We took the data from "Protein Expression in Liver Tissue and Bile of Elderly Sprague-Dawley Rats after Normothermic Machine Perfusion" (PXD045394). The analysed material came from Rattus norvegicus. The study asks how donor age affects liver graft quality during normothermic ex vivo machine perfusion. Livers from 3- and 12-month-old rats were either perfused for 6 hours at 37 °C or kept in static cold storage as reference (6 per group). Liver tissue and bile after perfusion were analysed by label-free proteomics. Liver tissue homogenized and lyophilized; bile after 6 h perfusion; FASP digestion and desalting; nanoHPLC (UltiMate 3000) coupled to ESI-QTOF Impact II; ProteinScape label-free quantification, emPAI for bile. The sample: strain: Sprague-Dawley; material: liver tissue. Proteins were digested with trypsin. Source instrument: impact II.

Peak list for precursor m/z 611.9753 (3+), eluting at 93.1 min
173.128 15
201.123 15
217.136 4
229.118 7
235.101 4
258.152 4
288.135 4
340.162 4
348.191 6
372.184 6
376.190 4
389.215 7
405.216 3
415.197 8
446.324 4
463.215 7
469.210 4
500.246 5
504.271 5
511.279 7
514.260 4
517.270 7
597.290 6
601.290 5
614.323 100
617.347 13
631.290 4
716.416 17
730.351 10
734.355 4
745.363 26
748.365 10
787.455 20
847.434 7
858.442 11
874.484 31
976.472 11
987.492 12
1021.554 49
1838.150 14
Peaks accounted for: [(389.215, "y3+"), (517.270, "y4+"), (614.323, "y5+"), (745.363, "y6+"), (858.442, "y7+"), (987.492, "y8+"), (229.118, "b2+"), (415.197, "b3+"), (514.260, "b4+"), (601.290, "b5+"), (748.365, "b6+"), (847.434, "b7+"), (976.472, "b8+"), (372.184, "y3-NH3+"), (500.246, "y4-NH3+"), (597.290, "y5-NH3+"), (730.351, "b6-H2O+"), (201.123, "a2+"), (340.162, "internal PQN"), (463.215, "internal SFVE")]
Peptide candidates: {"IDWVSFVEIMPQNQK": 0.99}
Theoretical neutral mass: 1832.9131 Da
Precursor mass error: -4.9 ppm
Bonds covered: 11 of 14
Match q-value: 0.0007
Precursor neutral mass: 1832.904 Da
Order taken from the database: I1-D2, N13-K15